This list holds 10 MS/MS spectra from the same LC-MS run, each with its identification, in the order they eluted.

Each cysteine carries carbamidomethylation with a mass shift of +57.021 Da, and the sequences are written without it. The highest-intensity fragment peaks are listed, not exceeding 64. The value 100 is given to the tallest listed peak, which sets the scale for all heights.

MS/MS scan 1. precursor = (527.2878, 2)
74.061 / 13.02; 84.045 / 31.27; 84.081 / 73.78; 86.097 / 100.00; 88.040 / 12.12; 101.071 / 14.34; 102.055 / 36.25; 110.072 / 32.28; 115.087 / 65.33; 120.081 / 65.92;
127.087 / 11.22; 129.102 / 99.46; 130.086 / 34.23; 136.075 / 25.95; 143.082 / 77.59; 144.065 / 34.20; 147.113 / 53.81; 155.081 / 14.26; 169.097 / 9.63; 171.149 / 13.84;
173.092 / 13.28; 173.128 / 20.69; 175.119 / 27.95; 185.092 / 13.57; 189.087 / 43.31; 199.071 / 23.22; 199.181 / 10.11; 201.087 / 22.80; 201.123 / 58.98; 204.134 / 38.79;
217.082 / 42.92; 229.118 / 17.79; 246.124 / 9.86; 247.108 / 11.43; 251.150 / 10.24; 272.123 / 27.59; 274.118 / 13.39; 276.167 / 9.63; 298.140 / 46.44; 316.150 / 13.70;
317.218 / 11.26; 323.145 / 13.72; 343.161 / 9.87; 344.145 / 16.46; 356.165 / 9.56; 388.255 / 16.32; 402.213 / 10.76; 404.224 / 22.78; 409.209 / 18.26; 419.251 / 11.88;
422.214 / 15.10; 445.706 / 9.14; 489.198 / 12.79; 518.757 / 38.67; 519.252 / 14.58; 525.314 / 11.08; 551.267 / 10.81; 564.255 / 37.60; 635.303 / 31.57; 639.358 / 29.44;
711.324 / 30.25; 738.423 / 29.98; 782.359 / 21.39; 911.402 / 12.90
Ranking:
* DTVVNHAIGK | 0.99
Monoisotopic mass: 1052.5615 Da | Precursor error: -0.4 ppm | Bond coverage: 8 of 9 | Organism: Sparus aurata
Fragment assignments: 147.113 (y1), 204.134 (y2), 317.218 (y3), 388.255 (y4), 525.314 (y5), 639.358 (y6), 738.423 (y7), 419.251 (y8^2+), 217.082 (b2), 316.150 (b3), 129.102 (y1-H2O), 130.086 (y1-NH3), 199.071 (b2-H2O), 298.140 (b3-H2O), 88.040 (a1), 189.087 (a2), 323.145 (int NHA), 422.214 (int VNHA), 74.061 (Imm-T), 84.081 (Imm-K-NH3), 86.097 (Imm-L/I), 110.072 (Imm-H)
Another precursor seems to contribute: AAEAFCQTR, charge 2, m/z 527.24; its peaks: 143.082 (b2), 175.119 (y1), 272.123 (b3), 276.167 (y2), 343.161 (b4), 404.224 (y3), 564.255 (y4), 711.324 (y5), 782.359 (y6), 911.402 (y7)

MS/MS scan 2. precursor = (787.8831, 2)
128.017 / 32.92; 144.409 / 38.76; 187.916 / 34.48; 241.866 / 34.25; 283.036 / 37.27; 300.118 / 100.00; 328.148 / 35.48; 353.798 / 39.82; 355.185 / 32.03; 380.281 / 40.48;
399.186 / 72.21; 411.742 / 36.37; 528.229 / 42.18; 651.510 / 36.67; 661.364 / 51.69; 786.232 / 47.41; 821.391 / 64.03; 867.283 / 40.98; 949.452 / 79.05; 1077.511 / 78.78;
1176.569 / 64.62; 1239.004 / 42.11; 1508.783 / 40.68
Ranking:
* SPDVVQQCGGSVSVR | 0.90
Monoisotopic mass: 1573.7519 Da | Precursor error: -0.1 ppm | Bond coverage: 6 of 14 | Organism: Sparus aurata
Fragment assignments: 661.364 (y7), 821.391 (y8), 949.452 (y9), 1077.511 (y10), 1176.569 (y11), 300.118 (b3), 399.186 (b4)

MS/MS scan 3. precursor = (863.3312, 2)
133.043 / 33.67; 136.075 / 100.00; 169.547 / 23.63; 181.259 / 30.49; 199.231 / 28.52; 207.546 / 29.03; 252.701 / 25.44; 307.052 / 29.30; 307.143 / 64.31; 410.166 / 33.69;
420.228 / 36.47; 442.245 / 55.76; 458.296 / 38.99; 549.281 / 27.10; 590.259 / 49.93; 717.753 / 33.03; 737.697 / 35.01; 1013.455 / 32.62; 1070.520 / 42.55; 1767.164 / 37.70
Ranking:
* YNDCCSDYIDICK | 0.90
Monoisotopic mass: 1724.6480 Da | Precursor error: -0.1 ppm | Bond coverage: 3 of 12 | Organism: Sparus aurata
Fragment assignments: 307.143 (y2), 420.228 (y3), 1013.455 (y8), 133.043 (Imm-C(cam)), 136.075 (Imm-Y)

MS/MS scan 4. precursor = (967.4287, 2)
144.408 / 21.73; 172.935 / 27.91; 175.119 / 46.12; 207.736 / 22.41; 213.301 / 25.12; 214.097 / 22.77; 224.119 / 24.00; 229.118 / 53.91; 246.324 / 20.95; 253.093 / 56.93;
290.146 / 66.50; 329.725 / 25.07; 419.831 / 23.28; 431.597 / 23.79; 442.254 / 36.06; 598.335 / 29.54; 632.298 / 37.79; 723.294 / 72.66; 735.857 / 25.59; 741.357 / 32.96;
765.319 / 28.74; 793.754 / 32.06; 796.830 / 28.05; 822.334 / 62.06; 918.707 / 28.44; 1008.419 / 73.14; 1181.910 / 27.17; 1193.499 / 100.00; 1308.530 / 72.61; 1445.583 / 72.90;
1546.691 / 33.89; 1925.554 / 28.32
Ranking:
* VELFHDGQWGTVCDDR | 0.99
Monoisotopic mass: 1932.8425 Da | Precursor error: +0.2 ppm | Bond coverage: 10 of 15 | Organism: Sparus aurata
Fragment assignments: 175.119 (y1), 290.146 (y2), 765.319 (y6), 822.334 (y7), 1008.419 (y8), 1193.499 (y10), 1308.530 (y11), 1445.583 (y12), 723.294 (y12^2+), 796.830 (y13^2+), 229.118 (b2), 741.357 (b6), 253.093 (int HD)

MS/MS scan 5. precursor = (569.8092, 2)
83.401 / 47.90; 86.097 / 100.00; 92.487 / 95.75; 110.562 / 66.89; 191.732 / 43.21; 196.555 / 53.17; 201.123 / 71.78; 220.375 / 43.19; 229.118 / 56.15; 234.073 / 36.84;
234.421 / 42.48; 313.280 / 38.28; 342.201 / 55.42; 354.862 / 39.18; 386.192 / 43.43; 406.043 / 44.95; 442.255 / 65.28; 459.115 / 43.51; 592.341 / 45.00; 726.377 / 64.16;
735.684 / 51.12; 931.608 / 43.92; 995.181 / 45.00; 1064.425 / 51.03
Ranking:
* DILAPPDLER | 0.90
Monoisotopic mass: 1137.6030 Da | Precursor error: +0.8 ppm | Bond coverage: 3 of 9 | Organism: Sparus aurata
Fragment assignments: 726.377 (y6), 229.118 (b2), 342.201 (b3), 201.123 (a2), 86.097 (Imm-L/I)

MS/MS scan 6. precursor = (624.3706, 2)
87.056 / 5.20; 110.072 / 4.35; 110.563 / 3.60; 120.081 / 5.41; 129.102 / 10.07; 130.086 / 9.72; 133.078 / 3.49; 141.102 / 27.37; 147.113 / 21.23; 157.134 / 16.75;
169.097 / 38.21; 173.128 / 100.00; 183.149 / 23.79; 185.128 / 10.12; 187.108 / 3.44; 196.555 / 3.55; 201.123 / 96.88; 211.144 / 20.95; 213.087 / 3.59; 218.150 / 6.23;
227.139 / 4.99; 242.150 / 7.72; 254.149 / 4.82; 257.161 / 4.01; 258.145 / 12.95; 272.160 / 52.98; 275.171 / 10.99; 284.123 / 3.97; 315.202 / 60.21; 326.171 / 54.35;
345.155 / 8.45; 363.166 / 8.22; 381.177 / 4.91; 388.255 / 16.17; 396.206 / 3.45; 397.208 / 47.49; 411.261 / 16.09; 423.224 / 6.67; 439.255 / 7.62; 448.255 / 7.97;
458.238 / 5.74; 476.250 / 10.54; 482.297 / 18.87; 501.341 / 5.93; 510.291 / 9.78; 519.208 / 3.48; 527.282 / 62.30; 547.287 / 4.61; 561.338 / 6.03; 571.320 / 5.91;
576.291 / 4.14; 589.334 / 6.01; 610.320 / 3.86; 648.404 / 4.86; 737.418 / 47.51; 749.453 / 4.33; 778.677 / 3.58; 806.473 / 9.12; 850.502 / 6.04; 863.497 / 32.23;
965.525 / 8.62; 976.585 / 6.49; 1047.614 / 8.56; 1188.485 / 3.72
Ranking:
* SLALGGTFIIQK | 0.99
Monoisotopic mass: 1246.7285 Da | Precursor error: -1.5 ppm | Bond coverage: 10 of 11 | Organism: Sparus aurata
Fragment assignments: 147.113 (y1), 275.171 (y2), 388.255 (y3), 501.341 (y4), 648.404 (y5), 749.453 (y6), 806.473 (y7), 863.497 (y8), 976.585 (y9), 1047.614 (y10), 201.123 (b2), 272.160 (b3), 129.102 (y1-H2O), 130.086 (y1-NH3), 257.161 (y2-H2O), 258.145 (y2-NH3), 254.149 (b3-H2O), 173.128 (a2), 242.150 (int ALG), 363.166 (int GGTF), 120.081 (Imm-F)
Another precursor seems to contribute: APLDIPIPDPAK, charge 2, m/z 623.86; its peaks: 169.097 (b2), 218.150 (y2), 315.202 (y3), 397.208 (b4), 510.291 (b5), 527.282 (y5), 737.418 (y7), 850.502 (y8), 965.525 (y9)

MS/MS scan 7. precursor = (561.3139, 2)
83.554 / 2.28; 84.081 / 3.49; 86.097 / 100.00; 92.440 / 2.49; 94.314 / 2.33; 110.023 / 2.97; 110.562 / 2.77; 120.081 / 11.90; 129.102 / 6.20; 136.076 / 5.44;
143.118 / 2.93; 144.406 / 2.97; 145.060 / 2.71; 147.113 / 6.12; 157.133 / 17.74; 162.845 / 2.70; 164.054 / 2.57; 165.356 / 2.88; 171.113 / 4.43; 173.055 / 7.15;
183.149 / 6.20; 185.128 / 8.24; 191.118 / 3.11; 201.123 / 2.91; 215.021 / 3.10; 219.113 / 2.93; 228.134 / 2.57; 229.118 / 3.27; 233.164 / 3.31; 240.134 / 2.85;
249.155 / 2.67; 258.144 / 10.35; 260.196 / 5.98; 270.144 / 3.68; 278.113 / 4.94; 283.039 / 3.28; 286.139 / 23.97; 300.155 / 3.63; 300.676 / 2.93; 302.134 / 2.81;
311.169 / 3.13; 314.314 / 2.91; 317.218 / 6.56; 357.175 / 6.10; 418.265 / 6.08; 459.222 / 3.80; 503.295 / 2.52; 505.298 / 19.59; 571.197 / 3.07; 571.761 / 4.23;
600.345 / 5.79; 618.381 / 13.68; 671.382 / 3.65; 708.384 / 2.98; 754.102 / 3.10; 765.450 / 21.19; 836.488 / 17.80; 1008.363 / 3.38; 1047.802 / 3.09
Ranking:
* DGLAFISTGLK | 0.99
Monoisotopic mass: 1120.6128 Da | Precursor error: +0.4 ppm | Bond coverage: 9 of 10 | Organism: Sparus aurata
Fragment assignments: 147.113 (y1), 260.196 (y2), 317.218 (y3), 418.265 (y4), 505.298 (y5), 618.381 (y6), 765.450 (y7), 836.488 (y8), 173.055 (b2), 286.139 (b3), 357.175 (b4), 129.102 (y1-H2O), 145.060 (a2), 258.144 (a3), 143.118 (int GL-CO), 157.133 (int LA-CO), 171.113 (int GL), 185.128 (int LA), 191.118 (int AF-CO), 201.123 (int IS), 219.113 (int AF), 84.081 (Imm-K-NH3), 86.097 (Imm-L/I), 120.081 (Imm-F)

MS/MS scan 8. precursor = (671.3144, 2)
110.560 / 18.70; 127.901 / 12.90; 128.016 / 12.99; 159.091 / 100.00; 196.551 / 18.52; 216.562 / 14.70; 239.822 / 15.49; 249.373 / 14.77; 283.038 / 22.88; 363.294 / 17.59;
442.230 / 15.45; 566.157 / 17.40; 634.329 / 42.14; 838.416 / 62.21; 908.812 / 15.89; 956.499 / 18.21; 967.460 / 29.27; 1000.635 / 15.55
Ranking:
* TSWEGFWTATR | 0.90
Monoisotopic mass: 1340.6149 Da | Precursor error: -0.5 ppm | Bond coverage: 3 of 10 | Organism: Sparus aurata
Fragment assignments: 634.329 (y5), 838.416 (y7), 967.460 (y8), 159.091 (Imm-W)

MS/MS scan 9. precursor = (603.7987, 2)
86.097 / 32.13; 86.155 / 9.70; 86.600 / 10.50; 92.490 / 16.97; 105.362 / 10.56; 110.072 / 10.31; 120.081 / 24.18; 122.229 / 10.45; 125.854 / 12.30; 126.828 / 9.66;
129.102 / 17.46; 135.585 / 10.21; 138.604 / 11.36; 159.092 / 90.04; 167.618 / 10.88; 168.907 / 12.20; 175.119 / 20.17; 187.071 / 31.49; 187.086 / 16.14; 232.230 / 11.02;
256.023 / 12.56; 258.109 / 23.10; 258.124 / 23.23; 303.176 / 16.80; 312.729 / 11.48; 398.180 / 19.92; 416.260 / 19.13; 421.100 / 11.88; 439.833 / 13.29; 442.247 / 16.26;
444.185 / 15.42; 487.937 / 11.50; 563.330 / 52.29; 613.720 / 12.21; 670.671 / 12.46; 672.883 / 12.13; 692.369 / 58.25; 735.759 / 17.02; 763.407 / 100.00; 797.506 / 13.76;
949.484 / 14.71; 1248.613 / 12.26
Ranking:
* ADAWAEFLQR | 0.99
Monoisotopic mass: 1205.5829 Da | Precursor error: -0.1 ppm | Bond coverage: 8 of 9 | Organism: Sparus aurata
Fragment assignments: 175.119 (y1), 303.176 (y2), 416.260 (y3), 563.330 (y4), 692.369 (y5), 763.407 (y6), 949.484 (y7), 187.071 (b2), 258.109 (b3), 444.185 (b4), 258.124 (int AW), 86.097 (Imm-L/I), 120.081 (Imm-F), 159.092 (Imm-W)

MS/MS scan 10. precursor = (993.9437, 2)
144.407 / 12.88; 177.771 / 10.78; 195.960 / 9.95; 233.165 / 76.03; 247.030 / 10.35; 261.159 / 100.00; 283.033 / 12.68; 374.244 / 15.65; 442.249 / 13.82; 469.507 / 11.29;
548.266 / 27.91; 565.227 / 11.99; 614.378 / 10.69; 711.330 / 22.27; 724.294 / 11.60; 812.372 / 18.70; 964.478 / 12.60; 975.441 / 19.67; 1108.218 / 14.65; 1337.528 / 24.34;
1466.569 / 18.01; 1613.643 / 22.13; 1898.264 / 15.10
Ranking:
* FLLFEDSCYTYSQADK | 0.99
Monoisotopic mass: 1985.8717 Da | Precursor error: +0.6 ppm | Bond coverage: 8 of 15 | Organism: Sparus aurata
Fragment assignments: 548.266 (y5), 711.330 (y6), 812.372 (y7), 975.441 (y8), 1337.528 (y11), 1466.569 (y12), 1613.643 (y13), 261.159 (b2), 374.244 (b3), 233.165 (a2)

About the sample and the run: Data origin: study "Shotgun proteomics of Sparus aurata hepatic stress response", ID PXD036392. The sample analysed here came from Sparus aurata. The protease here was trypsin. Data acquired on Q Exactive.